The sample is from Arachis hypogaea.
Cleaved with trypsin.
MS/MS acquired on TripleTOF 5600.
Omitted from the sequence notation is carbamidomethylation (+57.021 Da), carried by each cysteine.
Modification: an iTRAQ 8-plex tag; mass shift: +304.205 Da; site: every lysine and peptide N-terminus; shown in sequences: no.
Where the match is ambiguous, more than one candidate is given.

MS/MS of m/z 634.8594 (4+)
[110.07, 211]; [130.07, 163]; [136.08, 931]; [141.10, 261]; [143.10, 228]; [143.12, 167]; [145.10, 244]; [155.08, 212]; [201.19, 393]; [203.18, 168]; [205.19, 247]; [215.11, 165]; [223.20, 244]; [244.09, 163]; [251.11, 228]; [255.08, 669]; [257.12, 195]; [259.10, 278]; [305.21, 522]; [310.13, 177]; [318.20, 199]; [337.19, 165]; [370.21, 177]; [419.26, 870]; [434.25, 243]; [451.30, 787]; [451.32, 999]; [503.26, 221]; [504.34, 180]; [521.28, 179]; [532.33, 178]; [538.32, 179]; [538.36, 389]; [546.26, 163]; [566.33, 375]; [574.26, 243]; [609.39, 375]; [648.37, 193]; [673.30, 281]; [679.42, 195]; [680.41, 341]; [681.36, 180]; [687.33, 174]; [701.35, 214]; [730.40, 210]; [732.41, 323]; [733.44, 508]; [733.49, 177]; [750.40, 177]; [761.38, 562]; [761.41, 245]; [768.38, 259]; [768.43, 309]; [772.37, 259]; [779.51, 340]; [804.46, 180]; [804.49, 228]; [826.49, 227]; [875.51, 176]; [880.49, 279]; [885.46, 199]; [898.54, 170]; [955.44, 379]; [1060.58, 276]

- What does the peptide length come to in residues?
  21 amino acid residues.

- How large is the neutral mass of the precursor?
  Using (m/z − 1.00728) × 4, the mass is 2535.408 Da.

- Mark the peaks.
  y1 +K = 451.32, y2 +S = 538.36, y3 +A = 609.39, y3^2+ = 305.21, y4 +A = 680.41, y5 +V = 779.51, b1 +E = 434.25, b2 +S = 521.28, b4 +IV = 733.44, b5 +A = 804.46, b6 +A = 875.51, b9 +GAG = 1060.58, b2-18 = 503.26

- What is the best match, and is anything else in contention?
  - ESIVAAGAGLALVDSVVAASK, 99%

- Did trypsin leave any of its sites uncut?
  None present.

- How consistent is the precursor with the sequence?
  Using the theoretical m/z of 634.8756, one obtains an error of -25.5 ppm.

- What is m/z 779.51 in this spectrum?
  The ion y5 accounts for m/z 779.51: the last 5 residues (VAASK), charge 1+.

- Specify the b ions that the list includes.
  b1, b2, b4, b5, b6 and b9.